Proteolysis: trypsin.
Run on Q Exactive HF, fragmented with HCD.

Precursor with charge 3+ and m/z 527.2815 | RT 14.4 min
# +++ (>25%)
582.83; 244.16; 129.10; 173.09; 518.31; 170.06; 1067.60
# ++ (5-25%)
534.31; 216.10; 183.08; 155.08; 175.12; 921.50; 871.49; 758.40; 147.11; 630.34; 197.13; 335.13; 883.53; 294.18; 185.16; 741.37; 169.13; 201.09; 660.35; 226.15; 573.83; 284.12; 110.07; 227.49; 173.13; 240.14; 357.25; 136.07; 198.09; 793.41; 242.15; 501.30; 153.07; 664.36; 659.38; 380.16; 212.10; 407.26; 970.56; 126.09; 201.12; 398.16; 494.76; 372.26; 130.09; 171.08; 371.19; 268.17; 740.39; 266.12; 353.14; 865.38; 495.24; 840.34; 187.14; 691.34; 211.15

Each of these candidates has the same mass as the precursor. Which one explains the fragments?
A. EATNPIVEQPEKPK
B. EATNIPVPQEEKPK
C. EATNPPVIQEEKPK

C
Looking at matched b and y ions, we get 8 for A, 8 for B and 12 for C.

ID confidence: high
Ions assigned: y1-H2O = 129.10 | y1-NH3 = 130.09 | y1 = 147.11 | int. PV-CO = 169.13 | a2 = 173.09 | b2-H2O = 183.08 | int. PV = 197.13 | int. TN-H2O = 198.09 | b2 = 201.09 | int. NP = 212.10 | int. TN = 216.10 | y2-H2O = 226.15 | y4-H2O^2 = 242.15 | y2 = 244.16 | b3-H2O = 284.12 | int. PPV = 294.18 | y6-NH3^2 = 371.19 | y3 = 372.26 | b4-H2O = 398.16 | int. PPVI = 407.26 | y4 = 501.30 | y9^2 = 534.31 | y10-H2O^2 = 573.83 | y10^2 = 582.83 | y5 = 630.34 | b7-H2O = 691.34 | y6-H2O = 740.39 | y6 = 758.40 | y7 = 871.49 | y8 = 970.56 | y9 = 1067.60